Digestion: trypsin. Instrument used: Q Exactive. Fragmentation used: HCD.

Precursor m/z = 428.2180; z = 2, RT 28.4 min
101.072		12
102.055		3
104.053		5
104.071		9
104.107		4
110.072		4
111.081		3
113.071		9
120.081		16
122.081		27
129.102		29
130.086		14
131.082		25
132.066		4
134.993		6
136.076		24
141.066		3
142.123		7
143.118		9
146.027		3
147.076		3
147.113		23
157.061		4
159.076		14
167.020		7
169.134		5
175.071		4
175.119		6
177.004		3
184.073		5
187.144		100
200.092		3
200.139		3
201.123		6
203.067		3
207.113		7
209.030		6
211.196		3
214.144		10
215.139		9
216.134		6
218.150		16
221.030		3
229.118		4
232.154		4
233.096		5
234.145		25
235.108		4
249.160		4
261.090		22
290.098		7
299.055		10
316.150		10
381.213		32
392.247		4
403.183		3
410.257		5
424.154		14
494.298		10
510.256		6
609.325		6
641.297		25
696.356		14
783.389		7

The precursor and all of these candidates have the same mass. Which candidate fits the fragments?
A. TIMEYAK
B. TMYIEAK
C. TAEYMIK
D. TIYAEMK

A

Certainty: 0.99
Annotated peaks:
y1 +K	147.113
y2 +A	218.150
y3 +Y	381.213
y4 +E	510.256
y5 +M	641.297
b2 +TI	215.139
y1-H2O	129.102
y1-NH3	130.086
y2-H2O	200.139
y2-NH3	201.123
a2	187.144
internal-MEY	424.154
imm. E	102.055
imm. M	104.053
imm. Y	136.076